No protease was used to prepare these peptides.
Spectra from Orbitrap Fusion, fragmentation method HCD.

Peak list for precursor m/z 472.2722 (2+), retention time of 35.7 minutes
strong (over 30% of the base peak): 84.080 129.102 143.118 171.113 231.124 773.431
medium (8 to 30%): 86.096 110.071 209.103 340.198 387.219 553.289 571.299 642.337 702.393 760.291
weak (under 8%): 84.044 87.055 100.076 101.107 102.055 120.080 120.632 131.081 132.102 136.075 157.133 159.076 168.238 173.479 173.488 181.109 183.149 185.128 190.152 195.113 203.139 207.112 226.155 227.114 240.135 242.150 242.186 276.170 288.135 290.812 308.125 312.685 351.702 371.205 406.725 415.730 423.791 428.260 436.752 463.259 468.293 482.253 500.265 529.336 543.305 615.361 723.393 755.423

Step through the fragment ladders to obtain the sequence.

Precursor m/z 472.2722 at 2+ works out to 942.530 Da neutral mass.

y fragments, read from the C-terminus, starting with one water and one proton (19.018):
y1 132.102: +113.084 = L/I
y2 203.139: +71.037 = A
y3 340.198: +137.059 = H
y4 468.293: +128.095 = K
y5 615.361: +147.068 = F
y6 702.393: +87.032 = S
y7 773.431: +71.038 = A
Gap from the last y ion to MH+: 170.11 = a gap that may be A + V, or G + L/I (this step gives no order)

b fragments, read from the N-terminus, starting with one proton (1.007):
b2 171.113: +170.106 = a gap that may be A + V, or G + L/I (this step gives no order)
b3 242.150: +71.037 = A

What the steps support is [gap 170.106]ASFKHAL; they leave the rest open. Any L could be I.

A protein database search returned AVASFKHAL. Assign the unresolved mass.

AV weighs 170.106, for the gap of 170.106.
Calculated mass 942.529 Da; observed 942.530 Da.

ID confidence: secure, 99%
Peak identities: 132.102 (y1 +L); 203.139 (y2 +A); 340.198 (y3 +H); 468.293 (y4 +K); 615.361 (y5 +F); 702.393 (y6 +S); 351.702 (y6++); 773.431 (y7 +A); 387.219 (y7++); 436.752 (y8++ +V); 171.113 (b2 +AV); 242.150 (b3 +A); 371.205 (b7++); 406.725 (b8++ +A); 185.128 (y2-H2O); 755.423 (y7-H2O); 723.393 (b7-H2O); 143.118 (a2); 131.081 (int AS-CO); 159.076 (int AS); 181.109 (int HA-CO); 209.103 (int HA); 276.170 (int FK); 500.265 (int SFKH); 84.080 (immonium K-NH3); 86.096 (immonium L/I); 101.107 (immonium K); 110.071 (immonium H); 120.080 (immonium F)